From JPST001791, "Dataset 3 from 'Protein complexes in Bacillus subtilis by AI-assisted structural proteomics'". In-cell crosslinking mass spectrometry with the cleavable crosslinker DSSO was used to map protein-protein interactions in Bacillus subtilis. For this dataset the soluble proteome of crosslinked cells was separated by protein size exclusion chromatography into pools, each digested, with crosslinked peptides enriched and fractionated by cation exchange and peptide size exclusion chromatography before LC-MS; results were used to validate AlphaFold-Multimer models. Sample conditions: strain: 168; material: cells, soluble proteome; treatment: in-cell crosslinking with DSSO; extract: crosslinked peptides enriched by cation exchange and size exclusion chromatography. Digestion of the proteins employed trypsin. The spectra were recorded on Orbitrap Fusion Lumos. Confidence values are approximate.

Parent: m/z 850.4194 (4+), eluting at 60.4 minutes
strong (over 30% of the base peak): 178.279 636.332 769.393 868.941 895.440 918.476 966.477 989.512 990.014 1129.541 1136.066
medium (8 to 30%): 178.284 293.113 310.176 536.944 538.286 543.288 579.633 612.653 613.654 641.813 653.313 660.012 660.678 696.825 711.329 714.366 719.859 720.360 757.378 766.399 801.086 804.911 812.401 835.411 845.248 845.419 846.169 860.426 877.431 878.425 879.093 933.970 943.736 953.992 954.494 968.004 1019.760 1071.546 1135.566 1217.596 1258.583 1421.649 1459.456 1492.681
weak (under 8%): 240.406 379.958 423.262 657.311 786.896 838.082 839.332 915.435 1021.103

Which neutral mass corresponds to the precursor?
Subtract 1.00728 from the m/z and multiply the result by 4: 3397.648 Da.

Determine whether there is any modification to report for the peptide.
Affirmative: oxidation on M5.

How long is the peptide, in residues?
30 residues.

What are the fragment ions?
y2 +YK at 310.176, y3 +L at 423.262, y4 +D at 538.286, y5 +D at 653.313, y6 +L at 766.399, y7 +E at 895.440, y8 +A at 966.477, y9 +Y at 1129.541, y10 +E at 1258.583, y11 +Y at 1421.649, y11++ at 711.329, y12 +A at 1492.681, b11++ at 641.813, b13++ +GV at 719.859, b14++ +V at 769.393, b15++ +A at 804.911, b15+++ at 536.944, b16++ +Q at 868.941, b16+++ at 579.633, b17++ +V at 918.476, b17+++ at 612.653, b18++ +A at 953.992, b18+++ at 636.332, b19++ +A at 989.512, b19+++ at 660.012, b20+++ +Y at 714.366, b21++ +E at 1135.566, b21+++ at 757.378, b23+++ +YA at 835.411, b24+++ +E at 878.425, y7-H2O at 877.431, b16-NH3++ at 860.426, prec-NH3++++ at 846.169, YE internal at 293.113, b13++ isotope at 720.360, b18++ isotope at 954.494, b19++ isotope at 990.014, b21++ isotope at 1136.066

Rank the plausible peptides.
KLDQM(+15.99)VTGQHQGVVAQVAAYEYAELDDLYK (secure)

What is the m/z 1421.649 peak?
The identity of the m/z 1421.649 peak is y11: the last 11 residues (YEYAELDDLYK), charge 1+.